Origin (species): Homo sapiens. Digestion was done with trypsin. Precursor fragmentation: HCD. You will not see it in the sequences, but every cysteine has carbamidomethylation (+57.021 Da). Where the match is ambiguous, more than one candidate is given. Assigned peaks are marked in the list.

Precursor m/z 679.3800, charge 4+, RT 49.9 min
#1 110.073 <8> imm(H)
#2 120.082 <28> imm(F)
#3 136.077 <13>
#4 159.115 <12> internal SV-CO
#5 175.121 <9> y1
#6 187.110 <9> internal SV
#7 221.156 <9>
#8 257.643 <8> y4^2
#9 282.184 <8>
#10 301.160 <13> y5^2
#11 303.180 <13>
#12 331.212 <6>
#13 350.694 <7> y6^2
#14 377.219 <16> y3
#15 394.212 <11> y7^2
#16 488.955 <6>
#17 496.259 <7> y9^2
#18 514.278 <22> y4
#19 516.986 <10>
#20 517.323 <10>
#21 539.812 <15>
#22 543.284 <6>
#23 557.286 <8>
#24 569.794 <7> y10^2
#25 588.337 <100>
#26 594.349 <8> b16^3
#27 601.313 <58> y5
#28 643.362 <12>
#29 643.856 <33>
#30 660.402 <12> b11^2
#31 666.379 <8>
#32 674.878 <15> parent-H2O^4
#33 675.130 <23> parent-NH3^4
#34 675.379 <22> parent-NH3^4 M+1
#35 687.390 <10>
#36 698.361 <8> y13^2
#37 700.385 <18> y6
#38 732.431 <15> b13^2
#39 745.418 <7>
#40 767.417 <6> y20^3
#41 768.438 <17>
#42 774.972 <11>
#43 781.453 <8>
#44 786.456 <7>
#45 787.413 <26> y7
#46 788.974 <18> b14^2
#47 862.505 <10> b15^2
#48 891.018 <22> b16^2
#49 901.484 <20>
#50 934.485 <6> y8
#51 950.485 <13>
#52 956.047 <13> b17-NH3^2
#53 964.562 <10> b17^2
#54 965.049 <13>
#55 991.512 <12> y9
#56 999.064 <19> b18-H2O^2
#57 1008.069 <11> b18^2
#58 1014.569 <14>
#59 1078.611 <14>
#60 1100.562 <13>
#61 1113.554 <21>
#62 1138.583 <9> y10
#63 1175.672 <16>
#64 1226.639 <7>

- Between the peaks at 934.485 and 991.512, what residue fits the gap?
  Here the gap is 57.027, a match for glycine (G) with its residue mass of 57.021.

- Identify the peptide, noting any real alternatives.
  STLLKRLLQEHSGIFGFSVSHTTR - secure